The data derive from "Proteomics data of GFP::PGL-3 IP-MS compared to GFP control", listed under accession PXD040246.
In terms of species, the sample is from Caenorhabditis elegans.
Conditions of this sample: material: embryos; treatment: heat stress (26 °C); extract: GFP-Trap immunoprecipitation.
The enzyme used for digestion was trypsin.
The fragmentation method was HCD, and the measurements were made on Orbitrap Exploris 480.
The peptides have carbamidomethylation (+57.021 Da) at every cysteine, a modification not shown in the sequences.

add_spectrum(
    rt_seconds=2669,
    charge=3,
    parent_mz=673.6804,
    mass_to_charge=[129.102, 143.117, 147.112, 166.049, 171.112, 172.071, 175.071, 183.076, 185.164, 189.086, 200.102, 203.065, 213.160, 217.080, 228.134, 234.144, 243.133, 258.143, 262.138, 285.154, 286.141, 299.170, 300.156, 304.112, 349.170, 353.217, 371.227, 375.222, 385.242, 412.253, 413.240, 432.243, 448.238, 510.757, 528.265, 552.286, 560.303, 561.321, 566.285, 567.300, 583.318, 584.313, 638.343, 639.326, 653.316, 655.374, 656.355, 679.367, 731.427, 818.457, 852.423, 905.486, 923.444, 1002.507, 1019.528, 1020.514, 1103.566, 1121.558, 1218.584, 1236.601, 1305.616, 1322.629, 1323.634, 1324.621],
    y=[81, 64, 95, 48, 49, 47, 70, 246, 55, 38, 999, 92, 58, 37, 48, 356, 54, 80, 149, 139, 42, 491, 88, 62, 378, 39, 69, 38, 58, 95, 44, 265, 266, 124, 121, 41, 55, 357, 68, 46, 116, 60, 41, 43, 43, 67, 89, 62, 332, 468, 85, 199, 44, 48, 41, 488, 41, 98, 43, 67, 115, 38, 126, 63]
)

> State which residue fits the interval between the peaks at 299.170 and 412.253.
Taking the difference yields 113.083, in agreement with leucine or isoleucine (L/I), residue mass 113.084.

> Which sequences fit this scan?
AQVLNGLSDTN[Deamidated]SSGLLVDSK
Estimated confidence: 0.98
Alternatives: none

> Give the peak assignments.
{"b2": 200.102, "b3": 299.170, "y10": 1020.514, "y8": 818.457, "y3": 349.170, "y5": 561.321, "y2": 234.144, "y7": 731.427, "y4": 448.238, "b2-NH3": 183.076, "y9": 905.486, "internal-LNG": 285.154, "y10 2+": 510.757, "b6": 583.318, "y13-H2O": 1305.616, "y11": 1121.558, "y1": 147.112, "b4": 412.253, "internal-SD": 203.065, "y17-NH3 2+": 852.423, "y1-H2O": 129.102, "internal-GLS": 258.143, "internal-SS": 175.071, "internal-SGLL": 371.227, "b6-NH3": 566.285, "internal-GL-CO": 143.117, "internal-SDT": 304.112, "internal-VL": 213.160, "internal-VL-CO": 185.164, "internal-GL": 171.112, "internal-QV": 228.134, "y10-H2O": 1002.507, "internal-NG": 172.071, "y12-H2O": 1218.584, "internal-DT-CO": 189.086, "internal-DT": 217.080}

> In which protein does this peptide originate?
Guanyl-specific ribonuclease pgl-1 (pgl-1, Q9TZQ3), residues 491 to 510.

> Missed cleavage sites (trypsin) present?
There are none.

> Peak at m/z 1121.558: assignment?
Peak at m/z 1121.558, assigned y11: the last 11 residues (TNSSGLLVDSK), charge 1+.